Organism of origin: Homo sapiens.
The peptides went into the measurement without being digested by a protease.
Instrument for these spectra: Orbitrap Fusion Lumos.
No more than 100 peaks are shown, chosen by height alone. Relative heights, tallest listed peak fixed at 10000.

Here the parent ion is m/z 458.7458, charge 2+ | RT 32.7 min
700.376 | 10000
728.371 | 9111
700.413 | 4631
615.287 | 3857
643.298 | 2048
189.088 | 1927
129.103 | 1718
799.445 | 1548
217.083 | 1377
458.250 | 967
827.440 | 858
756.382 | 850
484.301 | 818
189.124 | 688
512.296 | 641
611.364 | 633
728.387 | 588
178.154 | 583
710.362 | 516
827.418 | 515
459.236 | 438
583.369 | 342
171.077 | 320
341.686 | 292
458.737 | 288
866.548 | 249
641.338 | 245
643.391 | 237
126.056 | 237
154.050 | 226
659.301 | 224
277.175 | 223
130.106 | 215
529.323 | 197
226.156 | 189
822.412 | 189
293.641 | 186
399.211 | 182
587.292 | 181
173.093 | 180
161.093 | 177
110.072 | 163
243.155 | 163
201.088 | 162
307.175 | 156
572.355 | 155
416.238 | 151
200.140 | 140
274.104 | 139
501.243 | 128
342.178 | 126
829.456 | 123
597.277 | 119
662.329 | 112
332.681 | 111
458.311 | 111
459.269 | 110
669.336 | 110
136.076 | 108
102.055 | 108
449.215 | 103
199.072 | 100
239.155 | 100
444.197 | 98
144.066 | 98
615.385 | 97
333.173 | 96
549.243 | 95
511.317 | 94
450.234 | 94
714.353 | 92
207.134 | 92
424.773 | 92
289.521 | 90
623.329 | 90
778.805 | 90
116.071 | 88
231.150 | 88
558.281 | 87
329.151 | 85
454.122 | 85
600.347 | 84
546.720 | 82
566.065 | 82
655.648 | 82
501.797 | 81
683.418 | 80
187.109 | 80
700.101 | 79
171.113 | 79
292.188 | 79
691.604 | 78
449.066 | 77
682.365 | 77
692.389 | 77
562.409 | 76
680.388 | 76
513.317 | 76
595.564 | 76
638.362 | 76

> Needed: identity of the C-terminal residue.
That is alanine (A).

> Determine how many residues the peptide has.
9 residues.

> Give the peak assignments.
y2 +VA at 189.124, y5 +RNI at 572.355, y6 +A at 643.391, y7 +G at 700.413, y8 +E at 829.456, b2 +SE at 217.083, b3 +G at 274.104, b5 +AR at 501.243, b6 +N at 615.287, b7 +I at 728.371, b8 +V at 827.440, y2-H2O at 171.113, b2-H2O at 199.072, b6-H2O at 597.277, b7-H2O at 710.362, a2 at 189.088, a6 at 587.292, a7 at 700.376, a8 at 799.445, parent-NH3 2+ at 450.234, int(GARN) at 399.211, immonium E at 102.055

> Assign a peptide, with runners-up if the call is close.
{"SEGARNIVA": "very high"}

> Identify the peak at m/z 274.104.
What appears at m/z 274.104 is b3, namely the first 3 residues (SEG), charge 1+.

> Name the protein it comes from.
Flavin reductase (NADPH) (BLVRB, P30043), residues 88 to 96.

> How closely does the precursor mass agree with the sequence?
Compared with the calculated m/z (458.7460), the error amounts to -0.4 ppm.